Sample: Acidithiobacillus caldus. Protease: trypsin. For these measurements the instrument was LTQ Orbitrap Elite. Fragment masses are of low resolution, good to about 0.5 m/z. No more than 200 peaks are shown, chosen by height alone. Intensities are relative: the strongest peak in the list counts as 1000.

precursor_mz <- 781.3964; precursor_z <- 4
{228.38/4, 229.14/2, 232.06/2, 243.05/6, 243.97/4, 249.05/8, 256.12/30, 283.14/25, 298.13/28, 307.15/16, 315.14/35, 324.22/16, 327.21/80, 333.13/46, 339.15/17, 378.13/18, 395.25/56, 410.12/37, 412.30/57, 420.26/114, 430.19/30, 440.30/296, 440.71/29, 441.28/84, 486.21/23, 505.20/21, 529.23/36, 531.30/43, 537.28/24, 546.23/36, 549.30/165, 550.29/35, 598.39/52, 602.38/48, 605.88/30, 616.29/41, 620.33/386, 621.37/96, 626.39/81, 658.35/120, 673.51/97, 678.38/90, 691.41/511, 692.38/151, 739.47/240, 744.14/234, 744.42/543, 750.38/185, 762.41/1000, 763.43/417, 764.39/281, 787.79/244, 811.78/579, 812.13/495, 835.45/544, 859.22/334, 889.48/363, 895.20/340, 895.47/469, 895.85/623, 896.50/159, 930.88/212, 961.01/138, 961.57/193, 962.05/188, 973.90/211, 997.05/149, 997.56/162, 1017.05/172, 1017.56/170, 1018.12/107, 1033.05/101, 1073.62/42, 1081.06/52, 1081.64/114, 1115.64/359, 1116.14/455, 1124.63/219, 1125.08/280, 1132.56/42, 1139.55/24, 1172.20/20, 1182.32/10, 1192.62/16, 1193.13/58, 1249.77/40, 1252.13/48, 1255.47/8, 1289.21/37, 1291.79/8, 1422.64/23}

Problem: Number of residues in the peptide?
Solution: Residues: 31.

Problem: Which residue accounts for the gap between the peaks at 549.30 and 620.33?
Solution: It works out to 71.03, which fits alanine (A) (residue mass 71.04).

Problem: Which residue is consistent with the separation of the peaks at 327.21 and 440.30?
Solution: Gap 113.09: leucine or isoleucine (L/I), residue mass 113.08.

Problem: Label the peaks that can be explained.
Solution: 315.14 y3-H2O; 327.21 b4; 333.13 y3; 412.30 a5; 420.26 y4; 440.30 b5; 531.30 y5-H2O; 549.30 y5; 550.29 y5+i; 598.39 a7; 620.33 y6; 621.37 y6+i; 626.39 b7; 691.41 y7; 692.38 y7+i; 739.47 b8; 744.42 y8-H2O; 762.41 y8; 763.43 y8+i; 895.47 y26^3; 1017.05 b20^2; 1073.62 y11-NH3; 1081.06 b21^2; 1115.64 b22-H2O^2; 1124.63 b22^2; 1252.13 b25^2

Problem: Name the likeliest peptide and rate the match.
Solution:
1. AAALLGELPSWDATSLHDALQSLAAAESEGK, high, 99%

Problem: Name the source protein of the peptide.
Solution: GlutamylGlutaminyl-tRNA synthetase (BAE30_15660, A0A1E7YRR3), residues 392 to 422; number of other genes with the same peptide: 1.

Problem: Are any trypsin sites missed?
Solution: No.

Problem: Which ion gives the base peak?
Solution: m/z: 762.41 | Ion: y8 | Description: the last 8 residues (AAAESEGK), charge 1+